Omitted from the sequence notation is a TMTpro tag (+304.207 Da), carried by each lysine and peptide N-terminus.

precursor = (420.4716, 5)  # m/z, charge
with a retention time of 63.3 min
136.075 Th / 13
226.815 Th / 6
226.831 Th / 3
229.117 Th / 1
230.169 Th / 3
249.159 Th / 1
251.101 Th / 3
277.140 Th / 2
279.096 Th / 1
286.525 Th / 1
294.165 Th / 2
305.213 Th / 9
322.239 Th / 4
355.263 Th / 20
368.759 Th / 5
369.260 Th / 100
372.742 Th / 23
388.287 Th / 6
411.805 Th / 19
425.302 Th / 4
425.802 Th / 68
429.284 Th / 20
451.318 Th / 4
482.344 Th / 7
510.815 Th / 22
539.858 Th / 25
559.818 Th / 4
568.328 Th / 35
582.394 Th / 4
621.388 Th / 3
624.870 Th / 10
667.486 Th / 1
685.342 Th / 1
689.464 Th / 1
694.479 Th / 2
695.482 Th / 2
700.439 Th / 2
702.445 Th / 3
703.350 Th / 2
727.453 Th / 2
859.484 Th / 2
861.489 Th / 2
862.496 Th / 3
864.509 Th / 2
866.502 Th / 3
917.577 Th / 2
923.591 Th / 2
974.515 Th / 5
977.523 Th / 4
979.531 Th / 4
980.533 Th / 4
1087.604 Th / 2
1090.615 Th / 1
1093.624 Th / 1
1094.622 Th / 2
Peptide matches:
- KLLDYLHRK - 99%
Modifications: only the fixed ones
Elemental formula: C79[13C]21H167N19[15N]6O22
Error: -1.3 ppm
Matched intensity: 73%
Backbone bonds with an ion: 7 of 8
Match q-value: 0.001
Protein: Small ribosomal subunit protein uS15 (rpsO, Q6MMS3)
Neutral mass: 2097.322 Da
Ions assigned: b(1)++ 369.260, b(2)++ 425.802, y(6)++ 568.328, b(4)++ 539.858, y(3)++ 372.742, y(5)++ 510.815, y(4)++ 429.284, imm(Y) 136.075, y(7)++ 624.870, cleaved tag 305.213, b(3)++ 482.344, y(6)-NH3++ 559.818, y(1) 451.318, b(5)++ 621.388, internal DY-CO 251.101, internal HR 294.165, y(3)-NH3 727.453, internal DY 279.096, internal LD 229.117, y(4)+++ 286.525

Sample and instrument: This one is from Bdellovibrio bacteriovorus HD100. Sample details: strain: HD100 and K-12 MG1655; material: cell pellet; genotype: wild type; medium: Ca/HEPES buffer. Protein cleavage by trypsin. Instrument of acquisition: Orbitrap Fusion Lumos.